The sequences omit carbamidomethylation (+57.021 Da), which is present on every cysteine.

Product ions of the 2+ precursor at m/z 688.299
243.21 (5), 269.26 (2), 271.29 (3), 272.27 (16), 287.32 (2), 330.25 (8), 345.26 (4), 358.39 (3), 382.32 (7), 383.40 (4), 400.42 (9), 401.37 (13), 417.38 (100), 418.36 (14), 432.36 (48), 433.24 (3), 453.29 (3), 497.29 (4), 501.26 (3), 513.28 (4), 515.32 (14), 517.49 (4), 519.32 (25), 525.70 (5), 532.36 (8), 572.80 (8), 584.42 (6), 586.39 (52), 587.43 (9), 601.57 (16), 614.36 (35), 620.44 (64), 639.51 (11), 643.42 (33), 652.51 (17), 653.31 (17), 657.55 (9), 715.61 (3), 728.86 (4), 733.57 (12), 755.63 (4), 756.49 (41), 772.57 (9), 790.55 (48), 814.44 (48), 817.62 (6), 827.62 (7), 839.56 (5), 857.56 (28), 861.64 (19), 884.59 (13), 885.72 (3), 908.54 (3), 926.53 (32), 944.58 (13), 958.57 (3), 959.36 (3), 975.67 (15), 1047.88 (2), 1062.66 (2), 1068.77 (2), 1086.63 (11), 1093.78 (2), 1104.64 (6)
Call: (fo)-DADANAGLTSCPR, probability 0.90
Molecular formula: C53H86N18O23S; Bonds covered: 9 of 12; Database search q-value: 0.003; Source protein: SH3 and PX domain-containing protein 2A (SH3PXD2A, Q5TCZ1); Location: 739-751; Organism: Homo sapiens; Order not fixed by the main ion series: D1-D3, P12-R13
Annotated peaks: 620.44 y5; 586.39 b6; 432.36 y3; 790.55 y7; 756.49 b8; 643.42 b7; 926.53 b10-H2O; 857.56 b9; 519.32 y4; 861.64 y8; 272.27 y2; 975.67 y9; 515.32 b5; 401.37 b4; 944.58 b10; 733.57 y6; 1086.63 b11-H2O; 772.57 y7-H2O; 587.43 b6 M+1; 330.25 b3; 1104.64 b11; 839.56 b9-H2O; 497.29 b5-H2O; 433.24 y3 M+1; 958.57 y9-NH3; 715.61 y6-H2O

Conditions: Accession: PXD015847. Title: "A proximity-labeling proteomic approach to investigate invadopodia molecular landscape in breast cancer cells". Sample from Homo sapiens. Sample details: strain: MDA-MB-231; material: cells; extract: avidin pulldown of biotinylated proteins. The protease here was trypsin. Instrument | LTQ Orbitrap Velos. Fragment tolerance: 0.5 m/z.